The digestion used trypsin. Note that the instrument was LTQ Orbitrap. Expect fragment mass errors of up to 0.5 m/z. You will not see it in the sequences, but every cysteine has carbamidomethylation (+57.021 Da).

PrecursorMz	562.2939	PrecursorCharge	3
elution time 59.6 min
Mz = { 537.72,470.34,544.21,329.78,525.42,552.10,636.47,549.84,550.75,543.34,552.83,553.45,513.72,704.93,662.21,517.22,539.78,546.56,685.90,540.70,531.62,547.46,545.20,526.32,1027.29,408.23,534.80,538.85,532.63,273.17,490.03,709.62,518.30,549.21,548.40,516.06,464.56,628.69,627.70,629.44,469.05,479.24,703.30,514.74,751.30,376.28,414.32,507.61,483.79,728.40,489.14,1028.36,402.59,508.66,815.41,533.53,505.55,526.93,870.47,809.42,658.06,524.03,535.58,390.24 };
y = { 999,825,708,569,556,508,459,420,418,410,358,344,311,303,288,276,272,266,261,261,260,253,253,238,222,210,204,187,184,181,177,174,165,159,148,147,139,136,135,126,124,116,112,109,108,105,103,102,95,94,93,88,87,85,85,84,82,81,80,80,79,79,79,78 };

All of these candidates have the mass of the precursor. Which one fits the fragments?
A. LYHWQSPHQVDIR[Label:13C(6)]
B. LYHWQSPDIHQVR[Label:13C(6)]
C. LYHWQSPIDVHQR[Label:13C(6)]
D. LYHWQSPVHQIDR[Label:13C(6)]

(B)
Matched ions (b and y): 11 for A, 15 for B, 12 for C and 10 for D.

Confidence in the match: very strong
Peak annotations: 273.17: y4^2 | 329.78: y5^2 | 390.24: y3-H2O | 408.23: y3 or b6^2 | 414.32: b3 | 470.34: y11^3 or y8-H2O^2 | 479.24: y8^2 | 543.34: y9^2 | 636.47: y10^2 | 703.30: b11^2 | 704.93: y11^2 | 728.40: b5 | 815.41: b6 | 870.47: y7 | 1027.29: b8 | 1028.36: b8+i